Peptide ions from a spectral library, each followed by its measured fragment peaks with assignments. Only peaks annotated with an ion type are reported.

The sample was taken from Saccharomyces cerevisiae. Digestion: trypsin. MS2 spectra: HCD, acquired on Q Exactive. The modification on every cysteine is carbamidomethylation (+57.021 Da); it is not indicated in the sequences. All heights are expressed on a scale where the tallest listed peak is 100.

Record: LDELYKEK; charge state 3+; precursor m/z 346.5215
84.045	4	immonium E-H2O
84.081	17	immonium K-NH3
86.097	100	immonium L/I
88.040	6	immonium D
102.055	5	immonium E
129.102	26	y1-H2O
130.086	9	y1-NH3
136.075	24	immonium Y
147.113	13	y1
201.123	11	a2
217.081	27	int. DE-CO
229.118	11	b2
245.076	21	int. DE
258.144	6	y2-H2O
276.153	6	y2
292.165	6	int. YK
340.702	2	y5++
358.160	4	b3
386.239	1	y3-H2O
396.217	8	y6-H2O++
404.250	7	y3
421.207	3	int. YKE
462.736	7	y7++
534.290	2	int. ELYK
567.313	13	y4
680.397	12	y5
Certainty: 99%

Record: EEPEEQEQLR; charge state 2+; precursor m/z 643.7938
102.055	14	a1
175.118	29	y1
199.106	35	int. EP-CO
200.112	4	int. EP-CO 13C
227.103	42	int. EP
231.095	28	a2
241.082	20	b2-H2O
259.093	15	b2
288.202	15	y2
356.144	19	b3
416.260	6	y3
505.742	12	y8-H2O++
514.751	100	y8++
545.302	22	y4
673.361	35	y5
784.393	7	y6-H2O
785.373	5	y6-NH3
802.393	49	y6
913.434	5	y7-H2O
931.457	32	y7
1028.500	56	y8
Certainty: 99%

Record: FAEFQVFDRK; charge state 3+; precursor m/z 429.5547
101.071	6	immonium Q
102.055	3	immonium E
120.081	100	immonium F
129.102	7	y1-H2O
130.086	4	y1-NH3
147.112	4	y1
173.092	4	int. AE-CO
191.117	14	a2
201.086	5	int. AE
219.112	6	b2
276.133	7	int. FQ
303.213	7	y2
348.154	3	b3
387.164	4	int. EFQ-H2O
387.715	2	y6-H2O++
388.210	3	y6-NH3++
405.175	1	int. EFQ
418.240	3	y3
470.253	3	y7++
525.772	1	y8-H2O++
565.308	16	y4
570.297	2	y9++
664.373	11	y5
775.407	3	y6-NH3
792.434	5	y6
939.504	2	y7
Certainty: 99%

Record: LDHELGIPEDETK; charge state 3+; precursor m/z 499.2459
110.071	26	immonium H
129.102	62	y1-H2O
130.086	22	y1-NH3
147.112	32	y1
199.107	24	int. PE-CO
227.102	22	int. PE
230.149	9	y2-H2O
245.076	7	int. ED
248.160	41	y2
253.093	7	int. DH
267.107	12	int. HE
342.129	28	int. PED
348.165	8	b3-H2O
350.660	7	y6-H2O++
359.192	11	y3-H2O
359.665	90	y6++
366.176	20	b3
377.201	7	y3
382.134	7	int. DHE
437.210	7	int. HELG
467.223	7	a4
471.171	24	int. PEDE
477.209	6	b4-H2O
492.227	26	y4
495.219	22	b4
572.220	9	int. PEDET
603.260	9	y5-H2O
608.306	8	b5
621.269	37	y5
637.331	16	a6
665.323	89	b6
700.314	8	y6-H2O
718.323	100	y6
750.408	8	a7
778.405	16	b7
Certainty: 99%